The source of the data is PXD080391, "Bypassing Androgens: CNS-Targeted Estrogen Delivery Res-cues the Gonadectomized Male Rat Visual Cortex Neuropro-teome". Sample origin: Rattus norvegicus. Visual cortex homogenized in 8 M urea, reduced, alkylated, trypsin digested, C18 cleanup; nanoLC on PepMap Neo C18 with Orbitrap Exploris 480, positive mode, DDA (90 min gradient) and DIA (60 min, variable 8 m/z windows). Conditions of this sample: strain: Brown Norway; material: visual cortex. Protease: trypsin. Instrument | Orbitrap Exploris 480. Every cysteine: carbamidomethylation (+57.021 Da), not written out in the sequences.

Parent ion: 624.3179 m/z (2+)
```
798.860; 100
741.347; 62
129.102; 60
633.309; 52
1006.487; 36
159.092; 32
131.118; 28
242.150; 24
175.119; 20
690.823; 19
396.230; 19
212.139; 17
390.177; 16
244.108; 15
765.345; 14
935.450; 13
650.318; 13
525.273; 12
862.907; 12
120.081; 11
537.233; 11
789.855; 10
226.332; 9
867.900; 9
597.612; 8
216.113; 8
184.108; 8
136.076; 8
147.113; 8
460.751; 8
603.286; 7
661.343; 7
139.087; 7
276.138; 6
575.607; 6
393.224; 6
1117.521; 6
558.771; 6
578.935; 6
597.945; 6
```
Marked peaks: 147.113 = y1 +K; 537.233 = y4 +CET; 650.318 = y5 +L; 765.345 = y6 +D; 935.450 = y8 +GI; 1006.487 = y9 +A; 242.150 = b2 +LQ; 129.102 = y1-H2O; 1117.521 = y10-NH3; 558.771 = y10-H2O(2+)
Rank 1: LQAGIDLCETK
Match probability: 99%
Other possibilities: nothing close
Modifications: only the fixed ones; Precursor mass error: -1.2 ppm; Bond coverage: 6 of 10; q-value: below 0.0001; Protein: Isoaspartyl peptidase/L-asparaginase (Asrgl1, Q8VI04); Protein positions: 316-326; Measured neutral mass: 1246.621 Da; Order not shown by the fragments: L1-Q2, G4-I5, C8-T10